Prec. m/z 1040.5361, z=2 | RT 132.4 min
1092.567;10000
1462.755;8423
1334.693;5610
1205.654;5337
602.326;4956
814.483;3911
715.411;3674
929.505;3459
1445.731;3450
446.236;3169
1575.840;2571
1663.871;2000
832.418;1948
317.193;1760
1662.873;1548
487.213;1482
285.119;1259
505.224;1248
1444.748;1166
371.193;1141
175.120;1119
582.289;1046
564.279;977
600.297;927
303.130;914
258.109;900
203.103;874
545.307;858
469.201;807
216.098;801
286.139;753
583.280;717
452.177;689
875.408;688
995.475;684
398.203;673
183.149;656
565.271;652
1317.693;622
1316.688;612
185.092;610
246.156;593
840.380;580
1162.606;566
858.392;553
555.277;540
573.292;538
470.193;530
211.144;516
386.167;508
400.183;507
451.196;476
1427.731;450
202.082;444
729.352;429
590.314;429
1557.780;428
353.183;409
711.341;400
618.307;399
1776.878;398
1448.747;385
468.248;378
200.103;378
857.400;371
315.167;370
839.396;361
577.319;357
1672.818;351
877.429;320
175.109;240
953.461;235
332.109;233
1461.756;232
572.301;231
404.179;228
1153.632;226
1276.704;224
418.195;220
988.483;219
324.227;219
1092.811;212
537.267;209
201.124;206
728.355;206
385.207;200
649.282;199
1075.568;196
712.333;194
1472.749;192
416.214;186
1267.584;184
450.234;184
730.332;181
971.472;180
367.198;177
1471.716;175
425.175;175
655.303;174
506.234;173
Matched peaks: 175.109 (a_2), 175.120 (y_1), 185.092 (b_2-18), 201.124 (internal-SI), 202.082 (internal-NS), 203.103 (b_2), 216.098 (internal-TN), 246.156 (y_2), 258.109 (internal-QE), 285.119 (internal-TNS-18), 286.139 (b_3-18), 303.130 (internal-TNS), 315.167 (internal-NSI), 317.193 (y_3), 353.183 (internal-IQE-18), 371.193 (internal-IQE), 385.207 (internal-DVLG), 400.183 (b_4-18), 404.179 (internal-TTNS), 416.214 (internal-TNSI), 418.195 (b_4), 446.236 (y_4), 487.213 (b_5-18), 505.224 (b_5), 545.307 (y_5), 590.314 (a_6), 600.297 (b_6-18), 602.326 (y_6), 618.307 (b_6), 715.411 (y_7), 728.355 (b_7-18), 814.483 (y_8), 857.400 (b_8-18), 858.392 (b_8-17), 875.408 (b_8), 929.505 (y_9), 971.472 (b_9-17), 1092.567 (y_10), 1205.654 (y_11), 1316.688 (y_12-18), 1317.693 (y_12-18 M+1), 1334.693 (y_12), 1444.748 (y_13-18), 1445.731 (y_13-17), 1462.755 (y_13), 1575.840 (y_14), 1662.873 (y_15), 1663.871 (y_15 M+1)
Proposed sequence: TTTNSIQEIYDVLGVEAAR 99%
Elemental formula: C89H146N24O33
Theoretical neutral mass: 2079.0484 Da
Observed mass: 2079.058 Da
Stretches of unproven order: T3-N4

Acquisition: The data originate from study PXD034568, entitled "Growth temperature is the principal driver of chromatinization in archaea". Sample conditions: organism: Methanomassiliicoccus luminyensis; strain: DSM 25720; material: cells; extract: whole cell extract; time: 10 days growth. Digestion enzyme: trypsin. Spectra were recorded on Q Exactive using HCD fragmentation.